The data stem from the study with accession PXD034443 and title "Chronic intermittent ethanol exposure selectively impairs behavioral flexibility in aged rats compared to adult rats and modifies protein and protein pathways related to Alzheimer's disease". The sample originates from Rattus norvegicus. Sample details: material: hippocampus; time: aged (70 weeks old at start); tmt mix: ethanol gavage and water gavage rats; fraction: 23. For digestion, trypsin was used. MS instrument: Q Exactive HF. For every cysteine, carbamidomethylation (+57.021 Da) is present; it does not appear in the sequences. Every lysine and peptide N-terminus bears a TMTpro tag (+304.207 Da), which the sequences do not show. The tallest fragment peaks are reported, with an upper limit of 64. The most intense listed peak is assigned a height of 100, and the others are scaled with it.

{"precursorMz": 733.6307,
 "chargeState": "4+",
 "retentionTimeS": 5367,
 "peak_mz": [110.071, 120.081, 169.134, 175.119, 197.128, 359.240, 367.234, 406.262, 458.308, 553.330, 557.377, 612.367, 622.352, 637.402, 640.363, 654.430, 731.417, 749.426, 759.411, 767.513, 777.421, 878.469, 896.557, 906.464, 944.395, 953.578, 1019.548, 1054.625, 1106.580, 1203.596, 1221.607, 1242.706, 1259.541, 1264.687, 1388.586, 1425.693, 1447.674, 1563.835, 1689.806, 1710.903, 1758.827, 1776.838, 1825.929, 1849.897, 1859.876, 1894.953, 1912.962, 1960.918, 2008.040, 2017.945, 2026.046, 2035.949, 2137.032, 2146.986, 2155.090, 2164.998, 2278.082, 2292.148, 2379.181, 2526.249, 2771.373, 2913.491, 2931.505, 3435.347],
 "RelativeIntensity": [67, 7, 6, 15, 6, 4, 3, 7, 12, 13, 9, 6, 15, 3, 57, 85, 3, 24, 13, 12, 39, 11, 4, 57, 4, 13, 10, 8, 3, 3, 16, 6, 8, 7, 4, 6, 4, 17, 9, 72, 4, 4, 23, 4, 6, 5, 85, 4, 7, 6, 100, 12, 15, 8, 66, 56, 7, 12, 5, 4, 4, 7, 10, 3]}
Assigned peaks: y1 175.119, y3 359.240, y4 458.308, y5 557.377, y6 654.430, y7 767.513, y8 896.557, y9 953.578, y10 1054.625, y12 1242.706, y15 1563.835, y16 1710.903, y17 1825.929, y18 1912.962, y19 2026.046, y20 2155.090, y21 2292.148, y22 2379.181, y23 2526.249, b1 406.262, b2 553.330, b3 640.363, b4 777.421, b5 906.464, b6 1019.548, b7 1106.580, b8 1221.607, b10 1425.693, b12 1689.806, b13 1776.838, b16 2035.949, b17 2164.998, b18 2278.082, y6-NH3 637.402, y18-H2O 1894.953, y19-H2O 2008.040, b3-H2O 622.352, b4-H2O 759.411, b8-H2O 1203.596, b13-H2O 1758.827, b14-H2O 1859.876, b15-H2O 1960.918, b16-H2O 2017.945, b17-H2O 2146.986, a3 612.367, a4 749.426, a5 878.469, precursor 2931.505, PV-CO internal 169.134, PV internal 197.128, PVVA internal 367.234, imm(H) 110.071, imm(F) 120.081
Suggested sequence: TFSHELSDFGLESTTGEIPVVAIR with a sodium ion in place of a proton (+21.982 Da); the site is not settled
Match confidence: 90%
Species: Rattus norvegicus